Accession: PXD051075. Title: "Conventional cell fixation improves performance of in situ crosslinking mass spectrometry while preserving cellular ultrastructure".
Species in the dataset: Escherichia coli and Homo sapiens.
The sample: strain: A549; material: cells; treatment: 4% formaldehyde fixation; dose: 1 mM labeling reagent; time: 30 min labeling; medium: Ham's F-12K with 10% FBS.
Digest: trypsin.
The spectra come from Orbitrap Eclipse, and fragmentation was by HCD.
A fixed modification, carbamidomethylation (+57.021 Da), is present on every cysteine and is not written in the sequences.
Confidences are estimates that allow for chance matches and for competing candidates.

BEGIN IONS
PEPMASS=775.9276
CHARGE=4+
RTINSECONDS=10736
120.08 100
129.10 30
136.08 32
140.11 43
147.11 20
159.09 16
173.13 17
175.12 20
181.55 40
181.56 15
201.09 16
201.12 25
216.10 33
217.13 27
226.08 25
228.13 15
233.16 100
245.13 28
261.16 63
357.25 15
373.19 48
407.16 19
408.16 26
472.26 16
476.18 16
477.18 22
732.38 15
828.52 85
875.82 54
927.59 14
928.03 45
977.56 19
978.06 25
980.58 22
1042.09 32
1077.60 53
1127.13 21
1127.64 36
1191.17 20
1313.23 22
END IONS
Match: FLSQPFQVAEVFTGHMGK(+56.03)LVPLKETIK
Conf.: doubtful, 35%
Neutral mass: 3099.681 Da
Peak labels: imm F = 120.08, y1-H2O = 129.10, y1 = 147.11, int LS-CO = 173.13, int AE = 201.09, int LS = 201.12, int SQ = 216.10, int PF-CO = 217.13, int QV = 228.13, a2 = 233.16, int PF = 245.13, b2 = 261.16, int QPF = 373.19, int PFQV = 472.26, y7 = 828.52, y23+++ = 875.82, y8 = 927.59, y16++ = 928.03, y17++ = 977.56, y17++ M+1 = 978.06, y18++ = 1042.09, y19++ = 1077.60, y20++ = 1127.13, y20++ M+1 = 1127.64, y21++ = 1191.17, y23++ = 1313.23